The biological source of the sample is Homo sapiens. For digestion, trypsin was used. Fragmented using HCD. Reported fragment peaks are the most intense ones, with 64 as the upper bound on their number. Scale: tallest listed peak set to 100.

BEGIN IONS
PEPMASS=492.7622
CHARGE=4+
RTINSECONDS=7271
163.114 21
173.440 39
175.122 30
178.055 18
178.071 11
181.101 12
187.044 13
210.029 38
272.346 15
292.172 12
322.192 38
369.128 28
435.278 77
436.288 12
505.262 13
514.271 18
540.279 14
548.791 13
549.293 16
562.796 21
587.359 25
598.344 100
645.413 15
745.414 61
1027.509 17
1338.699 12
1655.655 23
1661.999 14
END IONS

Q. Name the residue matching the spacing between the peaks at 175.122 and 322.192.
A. gap=147.070; residue=phenylalanine (F); residue mass=147.068

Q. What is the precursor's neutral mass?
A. M = (m/z − 1.00728) × 4 = 1967.020 Da.

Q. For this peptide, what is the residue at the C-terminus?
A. Arginine [R].

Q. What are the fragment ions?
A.
- y1 +R, 175.122
- y2 +F, 322.192
- y3 +L, 435.278
- y4 +Y, 598.344
- y5 +F, 745.414
- b2 +YK, 292.172
- b8^2+, 514.271
- b9^2+ +P, 562.796
- b8-18^2+, 505.262

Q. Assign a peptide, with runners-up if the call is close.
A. YKLDKESYPVFYLFR (99%)

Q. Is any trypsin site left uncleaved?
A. Yes; the enzyme missed 2, after K2 and K5.

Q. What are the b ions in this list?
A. b2, b8 and b9.

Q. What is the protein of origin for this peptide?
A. Endoplasmic reticulum resident protein 29 (ERP29, P30040), residues 108 to 122.

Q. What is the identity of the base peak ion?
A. At m/z 598.344 the ion is y4, which denotes the last 4 residues (YLFR), charge 1+.